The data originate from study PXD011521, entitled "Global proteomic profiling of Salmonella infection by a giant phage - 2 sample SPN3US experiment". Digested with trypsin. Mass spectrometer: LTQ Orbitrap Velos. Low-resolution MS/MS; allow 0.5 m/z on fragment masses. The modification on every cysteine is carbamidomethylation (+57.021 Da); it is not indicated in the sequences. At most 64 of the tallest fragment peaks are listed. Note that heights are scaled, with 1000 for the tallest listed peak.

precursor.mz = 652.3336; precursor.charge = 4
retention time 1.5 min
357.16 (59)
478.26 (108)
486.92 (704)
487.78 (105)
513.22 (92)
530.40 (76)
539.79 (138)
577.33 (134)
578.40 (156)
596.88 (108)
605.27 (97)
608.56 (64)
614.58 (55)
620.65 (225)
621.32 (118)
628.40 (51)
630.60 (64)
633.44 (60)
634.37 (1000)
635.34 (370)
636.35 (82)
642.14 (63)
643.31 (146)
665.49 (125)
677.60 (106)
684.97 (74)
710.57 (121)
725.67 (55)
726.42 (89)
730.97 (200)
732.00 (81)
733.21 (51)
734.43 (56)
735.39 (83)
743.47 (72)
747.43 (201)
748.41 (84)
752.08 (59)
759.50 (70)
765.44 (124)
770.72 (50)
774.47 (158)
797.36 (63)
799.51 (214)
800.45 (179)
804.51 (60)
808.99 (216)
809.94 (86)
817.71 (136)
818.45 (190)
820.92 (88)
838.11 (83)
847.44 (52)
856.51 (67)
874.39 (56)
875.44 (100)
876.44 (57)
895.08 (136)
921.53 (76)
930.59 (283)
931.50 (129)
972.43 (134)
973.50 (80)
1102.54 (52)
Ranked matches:
#1 FLCAIPAAHNYAMSSPGALGVFLAK [99%]
Chemical formula: C120H184N30O31S2
Monoisotopic mass: 2605.3185 Da
Error: -5.1 ppm
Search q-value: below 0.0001
Observed mass: 2605.305 Da
Residues the ladder does not order: F1-I5, P6-A12, F22-K25
Annotated peaks: {"y4": 478.26, "y10²⁺": 486.92, "y11²⁺": 530.40, "y5": 577.33, "b5": 605.27, "y6": 634.37, "y6 iso1": 635.34, "b12²⁺": 665.49, "b13²⁺": 730.97, "y7": 747.43, "y7 iso1": 748.41, "b14-H2O²⁺": 765.44, "b14²⁺": 774.47, "y16-H2O²⁺": 804.51, "b15-H2O²⁺": 808.99, "b15²⁺": 817.71, "y8": 818.45, "y9": 875.44, "y9 iso1": 876.44, "b17²⁺": 895.08, "b18-H2O²⁺": 921.53, "b18²⁺": 930.59, "y10": 972.43, "y10 iso1": 973.50}